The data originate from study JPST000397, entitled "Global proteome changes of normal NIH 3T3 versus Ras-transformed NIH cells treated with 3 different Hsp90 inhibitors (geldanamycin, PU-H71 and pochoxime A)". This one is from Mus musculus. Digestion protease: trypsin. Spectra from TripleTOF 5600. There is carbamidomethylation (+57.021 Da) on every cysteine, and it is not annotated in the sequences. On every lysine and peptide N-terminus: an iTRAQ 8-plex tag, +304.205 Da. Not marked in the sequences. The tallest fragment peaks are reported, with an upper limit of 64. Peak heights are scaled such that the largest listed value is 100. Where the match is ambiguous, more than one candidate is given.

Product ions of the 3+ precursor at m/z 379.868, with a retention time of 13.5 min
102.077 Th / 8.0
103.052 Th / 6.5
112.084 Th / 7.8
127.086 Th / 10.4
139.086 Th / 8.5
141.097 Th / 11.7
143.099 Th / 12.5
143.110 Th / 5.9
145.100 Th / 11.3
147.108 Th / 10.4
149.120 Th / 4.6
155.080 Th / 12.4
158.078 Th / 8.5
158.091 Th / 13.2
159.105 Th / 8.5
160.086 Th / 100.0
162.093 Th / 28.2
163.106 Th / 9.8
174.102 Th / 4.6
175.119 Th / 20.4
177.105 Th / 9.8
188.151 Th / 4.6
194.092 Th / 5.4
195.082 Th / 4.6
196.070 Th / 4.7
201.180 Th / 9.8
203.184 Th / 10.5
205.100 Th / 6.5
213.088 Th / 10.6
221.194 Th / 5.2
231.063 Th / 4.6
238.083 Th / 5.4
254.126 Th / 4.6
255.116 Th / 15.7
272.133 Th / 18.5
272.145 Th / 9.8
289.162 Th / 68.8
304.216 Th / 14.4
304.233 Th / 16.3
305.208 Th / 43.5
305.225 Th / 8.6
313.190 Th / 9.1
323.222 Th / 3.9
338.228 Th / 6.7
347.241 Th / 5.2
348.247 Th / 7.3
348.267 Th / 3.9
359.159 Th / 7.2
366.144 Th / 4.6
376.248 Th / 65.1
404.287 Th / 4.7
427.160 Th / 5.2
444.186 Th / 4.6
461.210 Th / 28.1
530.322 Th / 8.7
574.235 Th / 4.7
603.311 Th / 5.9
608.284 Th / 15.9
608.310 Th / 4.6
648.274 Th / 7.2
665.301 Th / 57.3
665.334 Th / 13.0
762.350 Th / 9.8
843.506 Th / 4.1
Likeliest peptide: APGFGDNR [very strong]
Chemical formula: C42[13C]7H76N15[15N]O15
Calculated monoisotopic mass: 1136.5881 Da
Matched intensity: 36%
Backbone bonds with an ion: 6 of 7
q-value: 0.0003
From protein: 60 kDa heat shock protein, mitochondrial (Hspd1, P63038)
Species: Mus musculus
Order not fixed by the main ion series: G5-D6
Interpreted peaks: 158.091 -> y1-NH3, 175.119 -> y1, 272.133 -> y2-NH3, 289.162 -> y2, 376.248 -> b1, 444.186 -> y4-NH3, 461.210 -> y4, 530.322 -> b3, 608.284 -> y5, 648.274 -> y6-NH3, 665.301 -> y6, 762.350 -> y7